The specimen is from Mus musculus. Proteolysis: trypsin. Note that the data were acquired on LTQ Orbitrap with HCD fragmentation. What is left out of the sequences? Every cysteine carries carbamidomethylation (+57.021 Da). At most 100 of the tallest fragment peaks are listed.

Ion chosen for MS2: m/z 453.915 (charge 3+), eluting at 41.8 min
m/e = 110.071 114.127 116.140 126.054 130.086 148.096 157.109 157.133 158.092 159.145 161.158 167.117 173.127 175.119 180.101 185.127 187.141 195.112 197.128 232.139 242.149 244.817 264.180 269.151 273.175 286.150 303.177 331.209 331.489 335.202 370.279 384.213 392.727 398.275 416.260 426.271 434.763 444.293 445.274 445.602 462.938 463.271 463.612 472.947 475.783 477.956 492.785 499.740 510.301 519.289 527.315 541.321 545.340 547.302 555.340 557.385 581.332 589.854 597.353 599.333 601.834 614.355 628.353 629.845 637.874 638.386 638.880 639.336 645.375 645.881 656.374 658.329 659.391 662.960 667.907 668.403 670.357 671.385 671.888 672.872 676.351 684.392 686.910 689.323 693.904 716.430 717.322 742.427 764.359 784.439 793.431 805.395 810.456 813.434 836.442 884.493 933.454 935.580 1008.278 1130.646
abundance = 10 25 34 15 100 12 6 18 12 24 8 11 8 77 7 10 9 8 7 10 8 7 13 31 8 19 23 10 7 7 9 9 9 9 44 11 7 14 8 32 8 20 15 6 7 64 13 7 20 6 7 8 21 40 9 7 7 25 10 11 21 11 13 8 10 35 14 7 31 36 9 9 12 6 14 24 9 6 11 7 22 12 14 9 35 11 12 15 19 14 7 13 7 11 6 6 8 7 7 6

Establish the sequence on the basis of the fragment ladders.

The neutral mass of the precursor (m/z 453.915, 3+) is 1358.723 Da.

From the C-terminus, the y series, with water plus one proton (19.018) as its origin:
y1 175.119: +156.101 = R
y2 303.177: +128.058 = Q
y3 416.260: +113.083 = L/I
y4 547.302: +131.042 = M
y5 676.351: +129.049 = E
y6 805.395: +129.044 = E
y7 933.454: +128.059 = Q
MH+ exceeds the last y ion by 426.28, corresponding to unidentified residues

The b series goes from the N-terminus, and its starting value is a proton (1.007):
b? 555.340: +554.333 = unidentified residues
b? 684.392: +129.052 = E
b? 813.434: +129.042 = E

Reading, N- to C-terminus: [426.28 Da]QEEMLQR (unresolved stretches are given as masses). I and L are not distinguished.

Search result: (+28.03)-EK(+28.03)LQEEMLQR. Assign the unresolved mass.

426.28 Da is (+28.03)-EK(+28.03)L, whose residues add up to 426.284.
Whole peptide: calculated 1358.723 Da, measured 1358.723.

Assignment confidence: very likely, 90%
Fragment ions:
mz,ion
175.119,y1
303.177,y2
416.260,y3
547.302,y4
676.351,y5
805.395,y6
933.454,y7
601.834,y9++
555.340,b4
684.392,b5
813.434,b6
157.109,y1-H2O
158.092,y1-NH3
286.150,y2-NH3
658.329,y5-H2O
130.086,a1
398.275,K(+28.03)LQ internal